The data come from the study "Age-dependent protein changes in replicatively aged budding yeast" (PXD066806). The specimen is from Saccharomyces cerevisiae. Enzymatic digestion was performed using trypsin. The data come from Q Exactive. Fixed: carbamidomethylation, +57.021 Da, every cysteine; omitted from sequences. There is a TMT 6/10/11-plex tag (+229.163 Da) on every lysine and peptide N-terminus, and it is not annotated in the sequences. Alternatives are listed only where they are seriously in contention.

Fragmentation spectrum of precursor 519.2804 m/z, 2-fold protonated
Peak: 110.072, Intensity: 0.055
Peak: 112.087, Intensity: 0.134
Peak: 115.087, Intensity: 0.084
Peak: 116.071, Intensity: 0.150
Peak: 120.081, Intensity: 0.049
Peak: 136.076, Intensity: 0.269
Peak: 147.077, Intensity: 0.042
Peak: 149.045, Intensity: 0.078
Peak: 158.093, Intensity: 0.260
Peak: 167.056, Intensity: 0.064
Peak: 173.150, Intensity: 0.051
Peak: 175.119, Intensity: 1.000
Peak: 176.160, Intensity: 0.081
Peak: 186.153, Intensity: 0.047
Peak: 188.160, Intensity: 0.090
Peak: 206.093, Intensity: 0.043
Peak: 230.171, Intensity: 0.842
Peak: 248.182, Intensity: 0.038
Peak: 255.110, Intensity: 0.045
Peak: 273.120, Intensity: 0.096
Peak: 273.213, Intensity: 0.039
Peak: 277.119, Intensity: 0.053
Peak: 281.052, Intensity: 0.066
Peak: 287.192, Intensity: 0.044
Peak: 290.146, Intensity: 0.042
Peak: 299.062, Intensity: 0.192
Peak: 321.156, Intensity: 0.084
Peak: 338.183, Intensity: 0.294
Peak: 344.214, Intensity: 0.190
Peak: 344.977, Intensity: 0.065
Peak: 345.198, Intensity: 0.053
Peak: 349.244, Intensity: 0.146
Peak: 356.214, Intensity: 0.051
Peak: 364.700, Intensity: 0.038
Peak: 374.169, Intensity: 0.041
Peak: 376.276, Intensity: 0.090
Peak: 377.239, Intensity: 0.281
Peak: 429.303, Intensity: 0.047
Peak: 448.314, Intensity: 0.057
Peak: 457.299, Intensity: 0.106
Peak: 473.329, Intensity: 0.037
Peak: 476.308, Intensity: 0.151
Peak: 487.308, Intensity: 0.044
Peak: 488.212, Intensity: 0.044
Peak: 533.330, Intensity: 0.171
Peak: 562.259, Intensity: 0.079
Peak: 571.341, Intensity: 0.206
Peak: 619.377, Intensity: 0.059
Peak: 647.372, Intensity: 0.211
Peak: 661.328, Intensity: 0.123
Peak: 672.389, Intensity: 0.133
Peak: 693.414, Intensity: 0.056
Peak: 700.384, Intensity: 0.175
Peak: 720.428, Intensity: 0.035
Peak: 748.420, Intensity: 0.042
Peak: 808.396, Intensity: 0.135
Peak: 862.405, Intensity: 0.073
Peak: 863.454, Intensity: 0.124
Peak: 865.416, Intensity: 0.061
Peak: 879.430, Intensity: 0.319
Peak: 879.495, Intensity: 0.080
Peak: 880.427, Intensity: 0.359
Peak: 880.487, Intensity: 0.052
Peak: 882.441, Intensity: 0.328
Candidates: {"FVGNTDR": "near certain, 99%"}
Modifications: only the fixed ones; Chemical formula: C42[13C]4H73N12[15N]O14; Theoretical neutral mass: 1036.5504 Da; Precursor mass error: -4.0 ppm; Explained intensity: 46%; Backbone bonds with an ion: 6 of 6; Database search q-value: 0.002; From protein: Long-chain-fatty-acid--CoA ligase 1 (FAA1, P30624); Residues: 301-307; Measured neutral mass: 1036.546 Da; Order not shown by the fragments: none
Fragment ions: 175.119 = y1 | 230.171 = whole tag | 377.239 = b1 | 158.093 = y1-NH3 | 647.372 = b4 | 533.330 = b3 | 476.308 = b2 | 349.244 = a1 | 112.087 = immonium R-NH3 | 863.454 = b6 | 661.328 = y6 | 273.120 = y2-NH3 | 562.259 = y5 | 619.377 = a4 | 448.314 = a2 | 120.081 = immonium F | 488.212 = y4-NH3 | 290.146 = y2 | 748.420 = b5 | 374.169 = y3-NH3 | 720.428 = a5